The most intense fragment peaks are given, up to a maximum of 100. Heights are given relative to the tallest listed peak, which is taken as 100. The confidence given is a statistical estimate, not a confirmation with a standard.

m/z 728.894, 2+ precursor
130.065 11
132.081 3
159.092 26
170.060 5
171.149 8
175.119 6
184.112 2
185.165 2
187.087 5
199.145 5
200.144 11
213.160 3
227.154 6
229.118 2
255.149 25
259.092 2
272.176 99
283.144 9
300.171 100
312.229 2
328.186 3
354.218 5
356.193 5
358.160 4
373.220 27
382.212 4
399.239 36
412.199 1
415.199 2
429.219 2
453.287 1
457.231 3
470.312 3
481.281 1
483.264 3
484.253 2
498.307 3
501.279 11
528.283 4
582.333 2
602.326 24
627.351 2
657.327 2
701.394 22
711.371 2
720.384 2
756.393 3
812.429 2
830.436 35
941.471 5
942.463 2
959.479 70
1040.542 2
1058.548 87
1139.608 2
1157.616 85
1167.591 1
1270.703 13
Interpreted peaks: 175.119: y1; 373.220: y3; 501.279: y4; 602.326: y5; 701.394: y6; 830.436: y7; 959.479: y8; 1058.548: y9; 1157.616: y10; 1270.703: y11; 300.171: b2; 399.239: b3; 498.307: b4; 627.351: b5; 756.393: b6; 356.193: y3-NH3; 483.264: y4-H2O; 484.253: y4-NH3; 812.429: y7-H2O; 941.471: y8-H2O; 1040.542: y9-H2O; 1139.608: y10-H2O; 272.176: a2; 470.312: a4; 720.384: prec-NH3(2+); 171.149: int VV-CO; 185.165: int LV-CO; 199.145: int VV; 213.160: int LV; 229.118: int VE; 259.092: int EE; 312.229: int LVV; 328.186: int VVE; 358.160: int VEE; 457.231: int VVEE; 159.092: imm(W); 942.463: y8-H2O+i
Rank 1: WLVVEEVTQPTR - 99%
Share of listed intensity explained: 87%
Bond coverage: 10 of 11
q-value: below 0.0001
Protein's organism: Photorhabdus laumondii
Order taken from the database: P10-T11

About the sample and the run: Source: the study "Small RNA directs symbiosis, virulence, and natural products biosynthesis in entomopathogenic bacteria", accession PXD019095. In terms of species, the sample is from Photorhabdus laumondii. Protein cleavage by trypsin. Spectra from Q Exactive.